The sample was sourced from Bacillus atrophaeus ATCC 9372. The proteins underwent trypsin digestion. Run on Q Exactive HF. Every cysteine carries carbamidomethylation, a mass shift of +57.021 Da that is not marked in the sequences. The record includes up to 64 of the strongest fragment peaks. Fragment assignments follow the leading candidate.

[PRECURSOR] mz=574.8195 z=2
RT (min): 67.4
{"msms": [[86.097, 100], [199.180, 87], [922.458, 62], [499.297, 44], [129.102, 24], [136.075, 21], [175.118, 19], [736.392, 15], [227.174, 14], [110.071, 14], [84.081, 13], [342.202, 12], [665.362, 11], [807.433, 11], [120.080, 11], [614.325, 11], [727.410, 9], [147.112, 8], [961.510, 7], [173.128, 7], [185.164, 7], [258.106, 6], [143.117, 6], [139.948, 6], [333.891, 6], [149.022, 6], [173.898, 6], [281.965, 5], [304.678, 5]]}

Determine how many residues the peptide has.
Number of residues: 11.

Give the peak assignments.
y1 +K	147.112
y6	665.362
y7 +A	736.392
y8 +A	807.433
y9 +D	922.458
b2 +LI	227.174
b3 +D	342.202
y1-H2O	129.102
a2	199.180
internal-DAA	258.106
imm K-NH3	84.081
imm L/I	86.097
imm F	120.080

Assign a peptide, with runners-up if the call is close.
1. LIDAAAQTAFK (confident, 99%)